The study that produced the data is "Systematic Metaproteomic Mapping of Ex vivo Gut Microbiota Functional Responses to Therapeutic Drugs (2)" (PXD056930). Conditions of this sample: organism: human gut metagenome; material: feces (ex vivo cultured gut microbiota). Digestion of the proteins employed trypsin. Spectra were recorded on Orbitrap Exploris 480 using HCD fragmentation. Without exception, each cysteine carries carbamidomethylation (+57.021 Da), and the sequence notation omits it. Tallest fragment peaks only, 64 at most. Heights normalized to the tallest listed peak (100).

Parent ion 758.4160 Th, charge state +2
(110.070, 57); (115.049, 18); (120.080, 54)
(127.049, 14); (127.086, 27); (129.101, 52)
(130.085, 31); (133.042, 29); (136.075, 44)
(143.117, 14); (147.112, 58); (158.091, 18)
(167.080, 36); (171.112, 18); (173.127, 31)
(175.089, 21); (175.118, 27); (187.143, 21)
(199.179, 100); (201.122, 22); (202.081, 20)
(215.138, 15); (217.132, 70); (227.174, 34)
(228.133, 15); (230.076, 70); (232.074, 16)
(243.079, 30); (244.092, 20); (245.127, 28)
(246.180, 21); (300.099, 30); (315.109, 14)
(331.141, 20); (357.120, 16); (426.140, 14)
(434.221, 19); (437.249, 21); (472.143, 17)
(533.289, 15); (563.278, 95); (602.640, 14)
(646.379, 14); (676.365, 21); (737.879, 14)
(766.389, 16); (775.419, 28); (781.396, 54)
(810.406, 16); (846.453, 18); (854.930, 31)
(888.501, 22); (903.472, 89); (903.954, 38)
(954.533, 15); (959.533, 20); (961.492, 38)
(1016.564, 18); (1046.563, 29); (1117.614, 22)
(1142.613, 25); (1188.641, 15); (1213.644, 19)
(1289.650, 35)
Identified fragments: 147.112 is y1+ +K, 434.221 is y4+ +DTA, 533.289 is y5+ +V, 646.379 is y6+ +I, 775.419 is y7+ +E, 888.501 is y8+ +L, 959.533 is y9+ +A, 1046.563 is y10+ +S, 1289.650 is y12+ +DQ, 227.174 is b2+ +LI, 129.101 is y1-H2O+, 130.085 is y1-NH3+, 201.122 is y2-NH3+, 199.179 is a2+
Peptide call: LIDQSALEIVDTAK
Confidence: near certain
Calculated mass: 1514.8192 Da | Error: -1.1 ppm | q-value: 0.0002 | Precursor neutral mass: 1514.817 Da